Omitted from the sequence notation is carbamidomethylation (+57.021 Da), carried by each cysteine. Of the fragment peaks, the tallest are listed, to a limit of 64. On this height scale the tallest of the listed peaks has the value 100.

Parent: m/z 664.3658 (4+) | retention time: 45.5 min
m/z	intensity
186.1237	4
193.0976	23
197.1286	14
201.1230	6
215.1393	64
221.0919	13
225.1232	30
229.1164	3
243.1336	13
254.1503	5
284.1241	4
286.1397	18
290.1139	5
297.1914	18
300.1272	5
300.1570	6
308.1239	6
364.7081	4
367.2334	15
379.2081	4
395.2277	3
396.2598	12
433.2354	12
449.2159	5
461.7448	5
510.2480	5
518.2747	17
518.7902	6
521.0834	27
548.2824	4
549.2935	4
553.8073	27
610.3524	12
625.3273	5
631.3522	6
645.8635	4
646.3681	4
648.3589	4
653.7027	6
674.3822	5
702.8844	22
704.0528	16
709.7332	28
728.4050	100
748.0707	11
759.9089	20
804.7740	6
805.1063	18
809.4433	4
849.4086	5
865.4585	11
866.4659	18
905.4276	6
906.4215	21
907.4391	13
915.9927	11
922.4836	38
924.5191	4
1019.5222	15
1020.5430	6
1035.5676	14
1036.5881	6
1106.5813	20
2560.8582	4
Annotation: int LD-CO (201.1230) | a2 (215.1393) | b2-H2O (225.1232) | int LD (229.1164) | b2 (243.1336) | int DPA (284.1241) | int GLD (286.1397) | int PAK (297.1914) | b3 (300.1570) | y8++ (364.7081) | int AIGH (379.2081) | b4-H2O (395.2277) | int PAKV (396.2598) | y9++ (433.2354) | y10++ (461.7448) | b5-H2O (510.2480) | y6 (518.2747) | y12++ (553.8073) | y13++ (610.3524) | b6 (625.3273) | y7 (631.3522) | y14++ (645.8635) | y14++ 13C (646.3681) | y21+++ (653.7027) | y15++ (674.3822) | y16++ (702.8844) | y23+++ (709.7332) | y8 (728.4050) | y24+++ (748.0707) | y17++ (759.9089) | y26+++ (804.7740) | y18++ (809.4433) | y9 (865.4585) | y19++ (866.4659) | y20++ (915.9927) | y10 (922.4836) | b10-NH3 (1020.5430) | y11 (1035.5676)
Match: ELGLDPAKVNVNGGAIAIGHPIGASGAR (0.99)
Mods: none
Calculated mass: 2653.4300 Da
Mass error: +1.5 ppm
Intensity explained: 68%
Species: Caulobacter vibrioides
Measured neutral mass: 2653.434 Da
Order not shown by the fragments: E1-L2, G23-R28
Further peaks fit a co-eluting peptide: GYSLGNWVCAAK, charge 2, m/z 663.32; its peaks: b2 (221.0919) | b3 (308.1239) | y4 (449.2159) | y5 (548.2824) | y8 (905.4276)

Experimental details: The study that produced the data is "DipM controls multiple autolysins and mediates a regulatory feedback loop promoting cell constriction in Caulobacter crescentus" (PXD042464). The sample is from Caulobacter vibrioides. The sample: strain: NA1000 derivative; material: cells; extract: anti-FLAG co-immunoprecipitation after formaldehyde crosslinking. Protein cleavage by trypsin. Mass spectrometer: Q Exactive Plus. Fragmentation method: HCD.